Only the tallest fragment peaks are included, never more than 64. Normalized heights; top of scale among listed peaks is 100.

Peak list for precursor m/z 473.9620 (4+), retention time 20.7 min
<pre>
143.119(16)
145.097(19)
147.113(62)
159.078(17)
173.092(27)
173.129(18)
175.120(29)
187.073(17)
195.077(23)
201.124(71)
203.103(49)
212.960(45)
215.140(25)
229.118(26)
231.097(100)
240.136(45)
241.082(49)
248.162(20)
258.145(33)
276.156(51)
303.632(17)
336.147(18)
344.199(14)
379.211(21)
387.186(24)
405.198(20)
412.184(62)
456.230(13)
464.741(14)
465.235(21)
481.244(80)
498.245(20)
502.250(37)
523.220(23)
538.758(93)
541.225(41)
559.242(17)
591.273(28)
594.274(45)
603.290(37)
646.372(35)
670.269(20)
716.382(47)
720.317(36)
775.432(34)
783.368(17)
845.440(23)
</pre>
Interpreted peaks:
mz,ion
147.113,y1 +K
276.156,y2 +E
405.198,y3 +E
203.103,y3 2+
646.372,y5 +KL
775.432,y6 +E
481.244,y8 2+ +GE
538.758,y9 2+ +D
603.290,y10 2+ +E
258.145,b2 +EK
559.242,b5 +GDE
387.186,y3-H2O
379.211,y6-H2O 2+
594.274,y10-H2O 2+
240.136,b2-H2O
412.184,b4-H2O
541.225,b5-H2O
670.269,b6-H2O
159.078,GE-CO internal
187.073,GE internal
Call: EKGDEEEDGEEKLEEK
Assignment confidence: 99%
Close rivals: none
Modifications: none
Bonds covered: 10 of 15
Protein match: Calnexin (CANX, A7Z066)
Protein positions: 537-552
Residues whose order the peaks leave open: E1-K2, G3-E5, G9-E10, K12-L13

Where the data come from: In terms of species, the sample is from Bos taurus. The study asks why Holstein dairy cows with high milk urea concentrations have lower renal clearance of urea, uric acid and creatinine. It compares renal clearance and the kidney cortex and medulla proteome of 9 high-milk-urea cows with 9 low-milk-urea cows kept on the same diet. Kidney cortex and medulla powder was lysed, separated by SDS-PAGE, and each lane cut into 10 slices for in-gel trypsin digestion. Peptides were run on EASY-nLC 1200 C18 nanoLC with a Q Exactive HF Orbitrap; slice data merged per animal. Recorded for this sample: strain: German Holstein; material: kidney cortex and medulla; medium: total mixed ration, 15% crude protein. Digested with trypsin. Spectra were acquired on Q Exactive HF.